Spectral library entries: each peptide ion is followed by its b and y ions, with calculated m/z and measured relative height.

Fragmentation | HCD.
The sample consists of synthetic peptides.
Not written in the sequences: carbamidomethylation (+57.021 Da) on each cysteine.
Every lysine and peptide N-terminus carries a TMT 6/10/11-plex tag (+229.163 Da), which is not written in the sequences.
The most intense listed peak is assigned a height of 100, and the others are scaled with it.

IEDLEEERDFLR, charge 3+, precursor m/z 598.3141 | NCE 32
175.119	35	y1
288.203	3	y2
343.254	8	b1
353.703	17	y5++
418.225	62	y6++
435.271	29	y3
472.297	8	b2
482.746	25	y7++
547.267	1	y8++
550.298	9	y4
587.324	77	b3
603.809	100	y9++
622.322	5	b8++
661.323	9	y10++
679.836	51	b9++
700.408	19	b4
725.844	9	y11++
753.370	25	b10++
809.912	37	b11++
829.450	24	b5
958.493	22	b6
1087.536	5	b7

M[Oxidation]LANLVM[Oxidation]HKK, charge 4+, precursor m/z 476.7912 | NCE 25
339.881	11	y4+++
367.270	11	y2++
372.904	11	y5+++
376.276	17	y1
435.800	39	y3++
490.290	11	b2
509.318	100	y4++
558.852	33	y5++
561.327	6	b3
615.394	6	y6++
672.415	6	y7++
675.370	39	b4
788.454	28	b5

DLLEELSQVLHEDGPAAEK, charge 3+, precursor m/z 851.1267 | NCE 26
345.197	6	b1
376.276	23	y1
458.281	4	b2
505.318	15	y2
576.355	13	y3
591.801	76	y9++
648.343	25	y10++
697.878	13	y11++
700.408	10	b4
744.445	39	y5
753.922	65	b11++
761.907	4	y12++
801.467	69	y6
805.423	10	y13++
818.443	79	b12++
829.450	25	b5
861.965	8	y14++
875.957	100	b13++
904.467	56	b14++
916.494	58	y7
926.486	5	y15++
942.535	13	b6
988.512	16	b16++
991.007	4	y16++
1024.031	19	b17++
1029.567	9	b7
1045.536	49	y8
1047.549	10	y17++
1088.552	16	b18++
1104.091	7	y18++
1157.625	10	b8
1182.595	36	y9
1256.694	21	b9
1295.679	10	y10
1369.778	27	b10

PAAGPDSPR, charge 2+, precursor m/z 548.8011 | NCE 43
175.119	82	y1
272.172	18	y2
359.204	100	y3
398.260	27	b2
469.297	25	b3
526.319	28	b4
628.305	11	y6
699.342	10	y7
738.398	56	b6
770.379	9	y8
825.430	15	b7

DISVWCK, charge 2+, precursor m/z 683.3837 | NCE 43
345.197	100	b1
376.276	34	y1
458.281	30	b2
536.306	38	y2
545.313	75	b3
644.382	40	b4
722.386	38	y3
821.454	9	y4
830.461	10	b5
908.486	13	y5
990.492	3	b6
1021.570	8	y6

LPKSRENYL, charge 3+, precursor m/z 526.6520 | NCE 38
132.102	22	y1
295.165	20	y2
343.254	98	b1
399.286	52	b3++
442.802	25	b4++
585.374	8	b6++
618.351	100	y8++
642.395	6	b7++
781.384	6	y6
1235.695	5	y8